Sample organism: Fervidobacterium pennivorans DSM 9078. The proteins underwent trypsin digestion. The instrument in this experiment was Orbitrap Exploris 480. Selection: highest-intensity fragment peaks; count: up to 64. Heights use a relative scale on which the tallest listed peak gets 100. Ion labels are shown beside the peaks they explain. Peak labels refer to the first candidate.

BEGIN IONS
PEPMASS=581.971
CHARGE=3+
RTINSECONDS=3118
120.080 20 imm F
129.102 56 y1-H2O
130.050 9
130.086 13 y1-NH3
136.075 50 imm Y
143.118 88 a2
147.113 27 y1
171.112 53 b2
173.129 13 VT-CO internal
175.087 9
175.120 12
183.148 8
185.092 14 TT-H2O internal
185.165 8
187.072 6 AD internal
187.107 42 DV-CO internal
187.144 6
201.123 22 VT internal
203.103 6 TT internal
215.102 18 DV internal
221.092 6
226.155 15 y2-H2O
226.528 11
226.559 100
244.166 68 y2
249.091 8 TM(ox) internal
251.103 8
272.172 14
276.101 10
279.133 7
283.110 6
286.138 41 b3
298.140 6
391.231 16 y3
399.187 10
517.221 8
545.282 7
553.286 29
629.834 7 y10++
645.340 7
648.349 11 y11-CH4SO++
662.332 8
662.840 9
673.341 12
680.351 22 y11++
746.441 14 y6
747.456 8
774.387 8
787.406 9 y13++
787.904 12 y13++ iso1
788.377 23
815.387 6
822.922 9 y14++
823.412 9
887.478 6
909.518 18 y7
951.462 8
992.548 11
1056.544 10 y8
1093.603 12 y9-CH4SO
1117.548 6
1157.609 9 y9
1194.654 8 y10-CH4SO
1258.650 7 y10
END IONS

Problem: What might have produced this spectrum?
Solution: VADVTTTM(ox)YINKFPK
How sure: confident

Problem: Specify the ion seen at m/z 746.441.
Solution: m/z 746.441 represents y6, namely the last 6 residues (INKFPK), charge 1+.

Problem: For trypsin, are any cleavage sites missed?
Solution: Yes: after K12 (1 in all).

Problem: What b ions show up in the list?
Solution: b2 and b3.

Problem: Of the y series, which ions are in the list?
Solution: y1, y2, y3, y6, y7, y8, y9, y10, y11, y13 and y14.